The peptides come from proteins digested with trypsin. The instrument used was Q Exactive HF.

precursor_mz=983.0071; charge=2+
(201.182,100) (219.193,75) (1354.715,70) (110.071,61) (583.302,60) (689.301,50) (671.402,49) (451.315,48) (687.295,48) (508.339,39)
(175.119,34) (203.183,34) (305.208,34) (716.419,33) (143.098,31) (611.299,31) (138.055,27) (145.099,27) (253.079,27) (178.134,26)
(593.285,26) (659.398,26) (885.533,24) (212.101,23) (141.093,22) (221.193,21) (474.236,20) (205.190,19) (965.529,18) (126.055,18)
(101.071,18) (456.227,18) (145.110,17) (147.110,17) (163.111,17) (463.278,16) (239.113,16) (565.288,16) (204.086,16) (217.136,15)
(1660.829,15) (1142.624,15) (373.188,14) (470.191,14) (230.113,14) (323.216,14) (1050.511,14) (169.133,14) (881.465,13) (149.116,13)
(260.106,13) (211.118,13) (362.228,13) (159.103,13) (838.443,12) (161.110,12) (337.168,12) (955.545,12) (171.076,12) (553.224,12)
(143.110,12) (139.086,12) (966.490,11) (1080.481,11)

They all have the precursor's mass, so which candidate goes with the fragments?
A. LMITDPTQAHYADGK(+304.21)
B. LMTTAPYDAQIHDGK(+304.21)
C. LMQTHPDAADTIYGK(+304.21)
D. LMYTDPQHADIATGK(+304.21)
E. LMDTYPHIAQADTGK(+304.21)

Candidate C.

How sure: very strong
Fragment annotation:
101.07 imm Q
110.07 imm H
217.14 a2+
373.19 b3+
451.32 y1+
456.23 b4-H2O+
470.19 int(PDAAD)
474.24 b4+
508.34 y2+
583.30 a5+
593.29 b5-H2O+
611.30 b5+
671.40 y3+
885.53 y5+
1080.48 b10+
1142.62 y8+
1354.72 y10+